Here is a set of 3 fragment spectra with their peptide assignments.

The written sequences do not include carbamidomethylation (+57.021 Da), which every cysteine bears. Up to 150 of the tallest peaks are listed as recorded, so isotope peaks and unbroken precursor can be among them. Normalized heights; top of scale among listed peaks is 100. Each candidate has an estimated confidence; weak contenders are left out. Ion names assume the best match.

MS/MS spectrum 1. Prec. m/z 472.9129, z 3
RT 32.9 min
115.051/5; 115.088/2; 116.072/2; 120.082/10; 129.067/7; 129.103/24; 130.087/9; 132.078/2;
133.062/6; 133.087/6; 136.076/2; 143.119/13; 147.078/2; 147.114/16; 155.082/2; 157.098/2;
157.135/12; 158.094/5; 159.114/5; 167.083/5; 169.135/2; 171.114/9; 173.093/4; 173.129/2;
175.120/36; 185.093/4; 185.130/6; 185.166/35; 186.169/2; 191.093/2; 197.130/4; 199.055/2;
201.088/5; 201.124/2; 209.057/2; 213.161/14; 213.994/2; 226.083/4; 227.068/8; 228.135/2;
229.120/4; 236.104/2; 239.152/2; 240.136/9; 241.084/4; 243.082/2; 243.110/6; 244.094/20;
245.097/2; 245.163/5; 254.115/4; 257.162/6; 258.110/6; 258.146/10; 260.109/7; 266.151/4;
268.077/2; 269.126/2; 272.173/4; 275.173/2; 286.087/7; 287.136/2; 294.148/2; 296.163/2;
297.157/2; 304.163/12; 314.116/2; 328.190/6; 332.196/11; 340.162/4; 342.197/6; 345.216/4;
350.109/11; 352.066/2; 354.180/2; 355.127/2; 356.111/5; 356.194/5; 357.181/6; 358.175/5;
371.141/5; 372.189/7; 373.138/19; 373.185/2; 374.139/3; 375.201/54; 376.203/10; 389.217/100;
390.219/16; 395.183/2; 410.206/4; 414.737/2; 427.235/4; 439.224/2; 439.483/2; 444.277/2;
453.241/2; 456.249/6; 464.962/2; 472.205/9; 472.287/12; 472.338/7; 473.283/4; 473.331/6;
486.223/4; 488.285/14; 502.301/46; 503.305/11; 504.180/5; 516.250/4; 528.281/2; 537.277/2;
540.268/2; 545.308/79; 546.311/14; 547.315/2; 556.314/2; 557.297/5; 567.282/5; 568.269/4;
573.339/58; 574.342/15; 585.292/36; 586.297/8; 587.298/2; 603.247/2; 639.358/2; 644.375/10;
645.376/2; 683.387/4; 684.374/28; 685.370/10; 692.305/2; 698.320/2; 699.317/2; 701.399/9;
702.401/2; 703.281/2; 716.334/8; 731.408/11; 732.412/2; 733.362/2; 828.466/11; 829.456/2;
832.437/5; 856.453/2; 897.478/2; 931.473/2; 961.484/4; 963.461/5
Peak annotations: 115.05 internal GG; 129.10 y1-H2O; 130.09 y1-NH3; 143.12 internal IG-CO; 147.11 y1; 157.14 internal AI-CO; 171.11 internal IG; 185.13 internal AI; 185.17 a2; 186.17 a2 isotope; 201.12 internal ID-CO; 213.16 b2; 228.14 internal IGG; 229.12 internal ID; 243.11 internal GGQ; 244.09 internal DQ; 245.10 internal DQ isotope; 257.16 y2-H2O; 258.11 internal QE; 258.15 y2-NH3; 260.11 internal MQ; 275.17 y2; 328.19 b3; 332.20 y3; 355.13 internal DQE-H2O; 356.19 internal IGGQ; 357.18 internal IDQ; 372.19 y4-NH3; 373.14 internal DQE; 374.14 internal DQE isotope; 389.22 y4; 390.22 y4 isotope; 439.22 b4-NH3; 456.25 b4; 486.22 internal IDQE; 502.30 y5; 503.31 y5 isotope; 504.18 internal DQEM; 556.31 y6-NH3; 557.30 a5; 567.28 b5-H2O; 568.27 b5-NH3; 573.34 y6; 574.34 y6 isotope; 585.29 b5; 586.30 b5 isotope; 587.30 b5 2nd isotope; 684.37 y7-NH3; 698.32 b6-H2O; 699.32 b6-H2O isotope; 701.40 y7; 702.40 y7 isotope; 716.33 b6; 832.44 y8; 961.48 y9
Possible peptides: {"VIDQEMQAIGGQK": 0.99}
Modifications: none
Mass error: +6.3 ppm
Protein: Probable proline--tRNA ligase, mitochondrial (PARS2, Q7L3T8)
Location: 104-116
Protein's organism: Homo sapiens

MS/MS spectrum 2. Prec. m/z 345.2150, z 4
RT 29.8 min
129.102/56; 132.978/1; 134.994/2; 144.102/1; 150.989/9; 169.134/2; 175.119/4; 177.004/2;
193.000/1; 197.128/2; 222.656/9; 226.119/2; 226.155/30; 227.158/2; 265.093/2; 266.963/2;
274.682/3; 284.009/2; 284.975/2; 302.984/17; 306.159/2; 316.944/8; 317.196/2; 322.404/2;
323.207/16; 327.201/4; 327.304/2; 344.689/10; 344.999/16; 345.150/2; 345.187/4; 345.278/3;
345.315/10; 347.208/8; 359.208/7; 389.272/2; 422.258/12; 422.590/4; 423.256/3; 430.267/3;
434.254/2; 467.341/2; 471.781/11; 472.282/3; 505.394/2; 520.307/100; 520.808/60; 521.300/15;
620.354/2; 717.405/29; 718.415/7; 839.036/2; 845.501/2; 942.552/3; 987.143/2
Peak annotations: 169.13 internal PV-CO; 175.12 y1; 197.13 internal PV; 226.16 internal PK; 227.16 internal PK isotope; 306.16 y2; 316.94 y11++++; 317.20 y11++++ isotope; 323.21 internal PKP; 347.21 y9+++; 359.21 y6++; 422.26 y11+++; 422.59 y11+++ isotope; 423.26 y7++; 434.25 y3; 471.78 y8++; 472.28 y8++ isotope; 520.31 y9++; 520.81 y9++ isotope; 620.35 y5; 717.41 y6; 718.42 y6 isotope; 845.50 y7; 942.55 y8
Possible peptides: {"LPKPPKPVSKMR": 0.99}
Modifications: none
Mass error: -1.2 ppm
Protein: HLA class II histocompatibility antigen gamma chain (CD74, P04233)
Location: 97-108
Protein's organism: Homo sapiens

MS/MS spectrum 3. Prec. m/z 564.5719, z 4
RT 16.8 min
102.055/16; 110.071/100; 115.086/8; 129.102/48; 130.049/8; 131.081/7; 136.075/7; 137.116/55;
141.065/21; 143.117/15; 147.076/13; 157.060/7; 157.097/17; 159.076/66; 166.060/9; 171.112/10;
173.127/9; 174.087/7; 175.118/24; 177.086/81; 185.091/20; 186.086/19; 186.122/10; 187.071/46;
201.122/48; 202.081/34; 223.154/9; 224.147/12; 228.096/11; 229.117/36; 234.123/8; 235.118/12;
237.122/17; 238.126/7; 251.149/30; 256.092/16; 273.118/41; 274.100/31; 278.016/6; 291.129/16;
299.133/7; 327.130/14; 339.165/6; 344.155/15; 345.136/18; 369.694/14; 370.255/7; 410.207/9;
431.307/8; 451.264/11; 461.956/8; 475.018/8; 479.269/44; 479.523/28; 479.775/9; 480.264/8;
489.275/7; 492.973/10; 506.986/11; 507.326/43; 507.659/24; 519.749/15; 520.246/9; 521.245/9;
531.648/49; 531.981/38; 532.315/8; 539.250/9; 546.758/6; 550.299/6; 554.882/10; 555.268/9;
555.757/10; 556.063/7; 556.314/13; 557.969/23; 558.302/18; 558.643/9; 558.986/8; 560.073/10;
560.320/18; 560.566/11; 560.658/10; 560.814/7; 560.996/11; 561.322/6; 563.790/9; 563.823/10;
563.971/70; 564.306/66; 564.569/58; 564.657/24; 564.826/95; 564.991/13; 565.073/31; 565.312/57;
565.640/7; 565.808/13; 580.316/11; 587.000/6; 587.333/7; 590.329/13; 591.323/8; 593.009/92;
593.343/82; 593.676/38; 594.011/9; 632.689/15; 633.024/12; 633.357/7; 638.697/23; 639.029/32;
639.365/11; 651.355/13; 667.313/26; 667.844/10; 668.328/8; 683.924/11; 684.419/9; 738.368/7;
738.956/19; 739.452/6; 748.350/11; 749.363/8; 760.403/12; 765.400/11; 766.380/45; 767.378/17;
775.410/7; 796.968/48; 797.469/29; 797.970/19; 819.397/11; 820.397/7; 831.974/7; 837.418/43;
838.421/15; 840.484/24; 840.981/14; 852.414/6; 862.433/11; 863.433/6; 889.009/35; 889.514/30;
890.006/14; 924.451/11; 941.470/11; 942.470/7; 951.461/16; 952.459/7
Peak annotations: 102.06 imm. E; 110.07 imm. H; 175.12 y1; 201.12 a2; 229.12 b2; 370.26 y8+++; 431.31 y3; 531.65 y12+++; 531.98 y12+++ isotope; 532.32 y12+++ 2nd isotope; 554.88 y8++; 560.07 precursor-H2O++++; 560.32 precursor-NH3++++; 560.57 precursor-NH3++++ isotope; 560.81 precursor-NH3++++ 2nd isotope; 564.57 precursor++++; 593.01 y14+++; 593.34 y14+++ isotope; 593.68 y14+++ 2nd isotope; 594.01 y14+++ 3rd isotope; 638.70 y15+++; 639.03 y15+++ isotope; 639.37 y15+++ 2nd isotope; 683.92 y10++; 760.40 b7; 796.97 y12++; 797.47 y12++ isotope; 797.97 y12++ 2nd isotope; 831.97 y13-NH3++; 840.48 y13++; 840.98 y13++ isotope; 889.01 y14++; 889.51 y14++ isotope
Possible peptides: {"DLLHPSPEEEKRKHKKKR": 0.99}
Modifications: none
Mass error: -3.2 ppm
Protein: Small ribosomal subunit protein eS27 (RPS27, P42677)
Location: 6-23
Protein's organism: Homo sapiens

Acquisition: This one is from Homo sapiens. Protein digestion was performed with trypsin. Ion dissociation was performed by HCD.